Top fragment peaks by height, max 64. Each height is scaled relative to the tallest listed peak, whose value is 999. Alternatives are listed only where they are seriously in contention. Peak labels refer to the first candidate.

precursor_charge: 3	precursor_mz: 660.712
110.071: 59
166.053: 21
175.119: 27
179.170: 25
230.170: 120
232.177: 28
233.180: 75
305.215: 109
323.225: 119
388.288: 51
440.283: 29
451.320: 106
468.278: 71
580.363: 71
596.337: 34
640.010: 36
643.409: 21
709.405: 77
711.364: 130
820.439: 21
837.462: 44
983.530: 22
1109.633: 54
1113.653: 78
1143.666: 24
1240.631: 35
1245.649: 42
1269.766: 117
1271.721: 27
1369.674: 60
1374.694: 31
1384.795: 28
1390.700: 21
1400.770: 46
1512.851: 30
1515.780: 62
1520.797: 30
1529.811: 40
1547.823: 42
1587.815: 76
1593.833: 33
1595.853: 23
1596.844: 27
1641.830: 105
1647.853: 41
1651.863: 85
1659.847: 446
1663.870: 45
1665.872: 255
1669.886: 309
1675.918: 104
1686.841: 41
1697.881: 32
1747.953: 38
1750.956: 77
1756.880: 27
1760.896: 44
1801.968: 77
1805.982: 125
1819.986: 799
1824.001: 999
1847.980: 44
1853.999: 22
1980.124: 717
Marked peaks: 451.32 [y1]; 580.36 [y2]; 709.41 [y3]; 837.46 [y4]; 1269.77 [y5]; 1384.80 [y6]; 1512.85 [y7]; 468.28 [b1]; 596.34 [b2]; 711.36 [b3]; 1143.67 [b4]; 1271.72 [b5]; 1400.77 [b6]; 1529.81 [b7]; 820.44 [y4-NH3]; 440.28 [a1]; 1980.12 [prec]; 305.22 [cleaved tag]
ID: (+304.21)-YQDK(+304.21)QEEK(+304.21) - probable, 90%
Modifications: a TMTpro tag on the N-terminus, a TMTpro tag on K4 and a TMTpro tag on K8; Molecular formula: C69[13C]21H145N15[15N]6O27; Monoisotopic mass: 1979.1145 Da; Bond coverage: 7 of 7; Measured neutral mass: 1979.114 Da; Termini: one end was not made by the enzyme

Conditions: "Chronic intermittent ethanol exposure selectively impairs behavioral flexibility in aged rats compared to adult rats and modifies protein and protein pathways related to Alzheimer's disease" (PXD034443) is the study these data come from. This sample is of Rattus norvegicus origin. Recorded for this sample: material: hippocampus; time: young adult (8 weeks old at start); tmt mix: ethanol gavage and water gavage rats; fraction: 1. The peptides come from proteins digested with trypsin. The instrument was Q Exactive HF.